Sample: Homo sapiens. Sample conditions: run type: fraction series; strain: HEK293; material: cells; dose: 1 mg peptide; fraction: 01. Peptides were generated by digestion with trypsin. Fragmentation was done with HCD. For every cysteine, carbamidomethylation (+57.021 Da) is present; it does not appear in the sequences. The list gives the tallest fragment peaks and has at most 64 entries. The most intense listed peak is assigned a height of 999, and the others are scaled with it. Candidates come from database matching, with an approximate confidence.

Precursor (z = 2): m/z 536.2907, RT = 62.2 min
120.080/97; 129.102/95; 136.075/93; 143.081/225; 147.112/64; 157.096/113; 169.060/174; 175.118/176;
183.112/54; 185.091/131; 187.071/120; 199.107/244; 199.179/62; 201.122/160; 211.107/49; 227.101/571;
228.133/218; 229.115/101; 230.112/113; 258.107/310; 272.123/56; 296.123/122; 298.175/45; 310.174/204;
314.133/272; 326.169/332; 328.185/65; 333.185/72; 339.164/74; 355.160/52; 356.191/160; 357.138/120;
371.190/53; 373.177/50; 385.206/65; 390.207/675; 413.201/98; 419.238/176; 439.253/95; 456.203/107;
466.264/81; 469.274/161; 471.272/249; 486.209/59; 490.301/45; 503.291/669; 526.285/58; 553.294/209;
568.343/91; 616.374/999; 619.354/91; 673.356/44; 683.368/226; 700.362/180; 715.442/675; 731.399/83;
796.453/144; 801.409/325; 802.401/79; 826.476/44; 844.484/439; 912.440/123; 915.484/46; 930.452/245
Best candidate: (carb)-SPEVLLGSAR
Match confidence: 99%
Modified residues: carbamylation on the N-terminus | Error: -4.8 ppm | Matched intensity: 41% | Bonds covered: 8 of 9 | From protein: Cyclin-dependent kinase 1 (CDK1, P06493) | Residues: 171-180 | Species: Homo sapiens | Residues the ladder does not order: S8-A9
Fragment ions:
120.080/97 = n/a; 129.102/95 = n/a; 136.075/93 = n/a; 143.081/225 = n/a; 147.112/64 = n/a; 157.096/113 = n/a; 169.060/174 = n/a; 175.118/176 = y1;
183.112/54 = n/a; 185.091/131 = n/a; 187.071/120 = n/a; 199.107/244 = n/a; 199.179/62 = n/a; 201.122/160 = n/a; 211.107/49 = n/a; 227.101/571 = n/a;
228.133/218 = n/a; 229.115/101 = n/a; 230.112/113 = n/a; 258.107/310 = n/a; 272.123/56 = n/a; 296.123/122 = n/a; 298.175/45 = n/a; 310.174/204 = n/a;
314.133/272 = n/a; 326.169/332 = PEV internal; 328.185/65 = n/a; 333.185/72 = y3; 339.164/74 = n/a; 355.160/52 = n/a; 356.191/160 = n/a; 357.138/120 = b3;
371.190/53 = n/a; 373.177/50 = y4-NH3; 385.206/65 = n/a; 390.207/675 = y4; 413.201/98 = n/a; 419.238/176 = n/a; 439.253/95 = PEVL internal; 456.203/107 = b4;
466.264/81 = n/a; 469.274/161 = n/a; 471.272/249 = y9++; 486.209/59 = n/a; 490.301/45 = n/a; 503.291/669 = y5; 526.285/58 = n/a; 553.294/209 = n/a;
568.343/91 = n/a; 616.374/999 = y6; 619.354/91 = n/a; 673.356/44 = n/a; 683.368/226 = n/a; 700.362/180 = n/a; 715.442/675 = y7; 731.399/83 = n/a;
796.453/144 = n/a; 801.409/325 = n/a; 802.401/79 = n/a; 826.476/44 = y8-H2O; 844.484/439 = y8; 912.440/123 = n/a; 915.484/46 = n/a; 930.452/245 = n/a